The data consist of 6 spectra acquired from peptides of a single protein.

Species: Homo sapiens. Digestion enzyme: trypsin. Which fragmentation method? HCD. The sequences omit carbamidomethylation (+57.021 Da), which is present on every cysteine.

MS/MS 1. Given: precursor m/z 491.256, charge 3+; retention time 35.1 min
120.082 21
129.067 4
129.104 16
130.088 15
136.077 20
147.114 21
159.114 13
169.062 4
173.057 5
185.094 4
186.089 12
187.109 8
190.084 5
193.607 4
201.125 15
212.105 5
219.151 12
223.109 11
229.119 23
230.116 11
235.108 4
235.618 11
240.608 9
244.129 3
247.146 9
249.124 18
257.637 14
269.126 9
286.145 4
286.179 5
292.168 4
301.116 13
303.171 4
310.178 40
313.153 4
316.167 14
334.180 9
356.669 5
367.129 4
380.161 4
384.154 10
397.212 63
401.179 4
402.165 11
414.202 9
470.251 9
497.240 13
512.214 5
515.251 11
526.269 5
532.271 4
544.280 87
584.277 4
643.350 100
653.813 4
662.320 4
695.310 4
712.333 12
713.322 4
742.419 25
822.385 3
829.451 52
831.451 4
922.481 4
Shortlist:
1) IN(deam)GQTQSVVFSYK [almost certain]
What each peak is:
- y1, 147.114
- y2, 310.178
- y3, 397.212
- y4, 544.280
- y5, 643.350
- y6, 742.419
- y7, 829.451
- b2, 229.119
- b3, 286.145
- b4, 414.202
- b5, 515.251
- y1-H2O, 129.104
- y1-NH3, 130.088
- y2-H2O, 292.168
- y4-H2O, 526.269
- y8-H2O 2+, 470.251
- b5-H2O, 497.240
- b7-H2O, 712.333
- b7-NH3, 713.322
- a2, 201.125
- SV-CO internal, 159.114
- N(deam)G internal, 173.057
- GQ internal, 186.089
- SV internal, 187.109
- QT-H2O internal, 212.105
- VF-CO internal, 219.151
- QT internal, 230.116
- FS internal, 235.108
- VF internal, 247.146
- SVV internal, 286.179
- N(deam)GQ internal, 301.116
- VFS-H2O internal, 316.167
- VFS internal, 334.180
- N(deam)GQT internal, 402.165
- F immonium, 120.082
- Y immonium, 136.077

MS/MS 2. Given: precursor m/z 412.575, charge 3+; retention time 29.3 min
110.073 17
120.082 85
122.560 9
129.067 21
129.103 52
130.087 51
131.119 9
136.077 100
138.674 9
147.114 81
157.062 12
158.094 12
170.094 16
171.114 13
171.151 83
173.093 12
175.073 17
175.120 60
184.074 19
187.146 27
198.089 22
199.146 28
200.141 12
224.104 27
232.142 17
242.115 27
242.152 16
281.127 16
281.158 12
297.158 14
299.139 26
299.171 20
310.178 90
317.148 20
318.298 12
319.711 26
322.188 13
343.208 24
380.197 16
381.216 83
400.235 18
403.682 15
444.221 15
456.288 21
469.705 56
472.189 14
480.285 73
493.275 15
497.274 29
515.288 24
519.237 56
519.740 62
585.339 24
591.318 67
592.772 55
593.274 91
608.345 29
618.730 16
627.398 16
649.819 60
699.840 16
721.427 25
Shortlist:
1) VVGSATLQVAYK [almost certain]
What each peak is:
- y1, 147.114
- y2, 310.178
- y3, 381.216
- y4, 480.285
- y5, 608.345
- y6, 721.427
- b2, 199.146
- b6, 515.288
- y1-H2O, 129.103
- y1-NH3, 130.087
- y5-NH3, 591.318
- b6-H2O, 497.274
- a2, 171.151
- QVA internal, 299.171
- GSAT internal, 317.148
- Y immonium, 136.077

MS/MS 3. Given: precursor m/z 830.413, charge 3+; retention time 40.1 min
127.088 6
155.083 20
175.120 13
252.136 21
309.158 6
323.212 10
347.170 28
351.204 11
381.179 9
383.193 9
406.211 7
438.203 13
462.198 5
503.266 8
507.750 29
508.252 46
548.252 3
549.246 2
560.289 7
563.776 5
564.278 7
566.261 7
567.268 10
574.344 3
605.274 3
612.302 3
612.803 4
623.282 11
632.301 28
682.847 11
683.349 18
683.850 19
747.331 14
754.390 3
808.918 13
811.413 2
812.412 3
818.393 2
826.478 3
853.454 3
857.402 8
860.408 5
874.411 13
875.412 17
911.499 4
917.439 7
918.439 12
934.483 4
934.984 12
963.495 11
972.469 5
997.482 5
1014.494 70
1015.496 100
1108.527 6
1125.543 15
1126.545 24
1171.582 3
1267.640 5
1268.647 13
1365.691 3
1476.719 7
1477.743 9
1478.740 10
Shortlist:
1) GPPGEQGPPGPPGPPGVPGIDGIDGDR [almost certain]
What each peak is:
- y1, 175.120
- y3, 347.170
- y4, 462.198
- y6, 632.301
- y7, 747.331
- y9, 917.439
- y10, 1014.494
- y10 2+, 507.750
- y13, 1267.640
- y14 2+, 682.847
- b2, 155.083
- b3, 252.136
- b4, 309.158
- b5, 438.203
- b6, 566.261
- b7, 623.282
- b10, 874.411
- b13, 1125.543
- b6-H2O, 548.252
- b7-H2O, 605.274
- a2, 127.088
- PPGV internal, 351.204
- PPGE internal, 381.179
- PGID internal, 383.193
- PGPPG internal, 406.211
- PPGPPG internal, 503.266
- y14 2+ M+1, 683.349
- y14 2+ M+2, 683.850

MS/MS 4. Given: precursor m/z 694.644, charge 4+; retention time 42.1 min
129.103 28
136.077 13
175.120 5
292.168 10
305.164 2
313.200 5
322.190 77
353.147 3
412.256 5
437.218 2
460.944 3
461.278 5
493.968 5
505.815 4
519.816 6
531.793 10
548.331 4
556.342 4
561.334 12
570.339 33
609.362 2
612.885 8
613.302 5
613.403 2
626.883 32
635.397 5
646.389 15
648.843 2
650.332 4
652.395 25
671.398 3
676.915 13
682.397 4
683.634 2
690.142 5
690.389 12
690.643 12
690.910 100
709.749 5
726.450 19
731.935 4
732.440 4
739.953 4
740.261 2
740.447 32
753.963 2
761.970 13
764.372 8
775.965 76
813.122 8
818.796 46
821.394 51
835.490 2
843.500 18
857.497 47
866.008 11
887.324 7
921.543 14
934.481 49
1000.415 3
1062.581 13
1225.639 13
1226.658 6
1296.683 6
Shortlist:
1) RAIQRVVGSATLQVAYKLGNNVDFR [almost certain]
What each peak is:
- y1, 175.120
- y2, 322.190
- y3, 437.218
- y5, 650.332
- y6, 764.372
- y7, 821.394
- y8, 934.481
- y9, 1062.581
- y9 2+, 531.793
- y10, 1225.639
- y11, 1296.683
- y11 2+, 648.843
- b5 2+, 313.200
- b10 2+, 519.816
- b11 2+, 570.339
- b12 2+, 626.883
- b13 2+, 690.910
- b13 3+, 460.944
- b14 2+, 740.447
- b14 3+, 493.968
- b15 2+, 775.965
- b16 2+, 857.497
- b17 2+, 921.543
- b18 3+, 652.395
- b19 3+, 671.398
- b23 3+, 818.796
- y2-NH3, 305.164
- b11-H2O 2+, 561.334
- b13-NH3 2+, 682.397
- b14-NH3 2+, 731.935
- precursor-H2O 4+, 690.142
- precursor-NH3 4+, 690.389
- YK internal, 292.168
- LQVA internal, 412.256
- Y immonium, 136.077
- b13 3+ M+1, 461.278
- precursor-NH3 4+ M+1, 690.643
- b14-NH3 2+ M+1, 732.440

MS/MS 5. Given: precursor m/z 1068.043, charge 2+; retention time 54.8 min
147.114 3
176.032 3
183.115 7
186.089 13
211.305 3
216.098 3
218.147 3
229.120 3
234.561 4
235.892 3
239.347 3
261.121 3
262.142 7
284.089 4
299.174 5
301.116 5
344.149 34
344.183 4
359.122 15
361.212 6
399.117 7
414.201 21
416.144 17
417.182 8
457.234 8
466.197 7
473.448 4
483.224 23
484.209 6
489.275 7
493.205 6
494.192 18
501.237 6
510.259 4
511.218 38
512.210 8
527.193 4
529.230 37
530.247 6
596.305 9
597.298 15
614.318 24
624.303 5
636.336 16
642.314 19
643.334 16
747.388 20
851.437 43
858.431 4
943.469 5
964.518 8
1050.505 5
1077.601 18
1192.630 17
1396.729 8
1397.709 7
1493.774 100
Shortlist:
1) IGQDDLPGFDLISQFQVDK [almost certain]
What each peak is:
- y1, 147.114
- y2, 262.142
- y3, 361.212
- y4, 489.275
- y5, 636.336
- y7, 851.437
- y8, 964.518
- y9, 1077.601
- y10, 1192.630
- y12, 1396.729
- y13, 1493.774
- y13 2+, 747.388
- b3, 299.174
- b4, 414.201
- b5, 529.230
- b6, 642.314
- b9, 943.469
- y3-NH3, 344.183
- b5-H2O, 511.218
- b6-H2O, 624.303
- a5, 501.237
- a6, 614.318
- GQ internal, 186.089
- SQ internal, 216.098
- DL internal, 229.120
- GQD internal, 301.116
- DDL internal, 344.149
- QDD internal, 359.122
- GQDD internal, 416.144
- PGFD internal, 417.182

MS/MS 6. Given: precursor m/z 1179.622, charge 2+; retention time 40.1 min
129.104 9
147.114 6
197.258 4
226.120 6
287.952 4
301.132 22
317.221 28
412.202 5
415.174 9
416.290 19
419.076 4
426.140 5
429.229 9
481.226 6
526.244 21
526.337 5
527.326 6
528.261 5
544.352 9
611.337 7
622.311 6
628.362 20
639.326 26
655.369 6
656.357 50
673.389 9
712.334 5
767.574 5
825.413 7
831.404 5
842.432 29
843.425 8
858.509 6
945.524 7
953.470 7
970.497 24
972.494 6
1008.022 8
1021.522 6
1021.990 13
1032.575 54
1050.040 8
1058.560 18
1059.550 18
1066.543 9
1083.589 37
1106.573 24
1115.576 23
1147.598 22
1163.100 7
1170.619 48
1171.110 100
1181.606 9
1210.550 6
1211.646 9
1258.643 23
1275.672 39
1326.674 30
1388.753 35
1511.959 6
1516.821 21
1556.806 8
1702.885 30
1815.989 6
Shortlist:
1) KNWNIWQIQDSSGKEQVGIK [almost certain]
What each peak is:
- y1, 147.114
- y3, 317.221
- y4, 416.290
- y5, 544.352
- y6, 673.389
- y8, 858.509
- y9, 945.524
- y10, 1032.575
- y11, 1147.598
- y12, 1275.672
- y13, 1388.753
- y14, 1516.821
- y15, 1702.885
- y16, 1815.989
- y18 2+, 1058.560
- y19 2+, 1115.576
- b3, 429.229
- b5, 656.357
- b6, 842.432
- b7, 970.497
- b8, 1083.589
- b9, 1211.646
- b10, 1326.674
- b14 2+, 843.425
- b17 2+, 1021.522
- b19 2+, 1106.573
- y1-H2O, 129.104
- y5-NH3, 527.326
- y6-H2O, 655.369
- y12-NH3, 1258.643
- y18-NH3 2+, 1050.040
- b2-NH3, 226.120
- b3-NH3, 412.202
- b4-NH3, 526.244
- b5-NH3, 639.326
- b6-NH3, 825.413
- b7-NH3, 953.470
- b8-NH3, 1066.543
- a5, 628.362
- precursor-H2O 2+, 1170.619
- precursor-NH3 2+, 1171.110
- NW internal, 301.132
- NWN internal, 415.174
- NWNI internal, 528.261

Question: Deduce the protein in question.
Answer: Collagen alpha-1(IX) chain (COL9A1, P20849).

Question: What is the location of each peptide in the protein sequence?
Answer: IGQDDLPGFDLISQFQVDK (49-67), RAIQRVVGSATLQVAYKLGNNVDFR (72-96), VVGSATLQVAYK (77-88), KNWNIWQIQDSSGKEQVGIK (126-145), INGQTQSVVFSYK (146-158), GPPGEQGPPGPPGPPGVPGIDGIDGDR (269-295).

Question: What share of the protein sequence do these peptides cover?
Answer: A total of 104 of 921 residues (11%).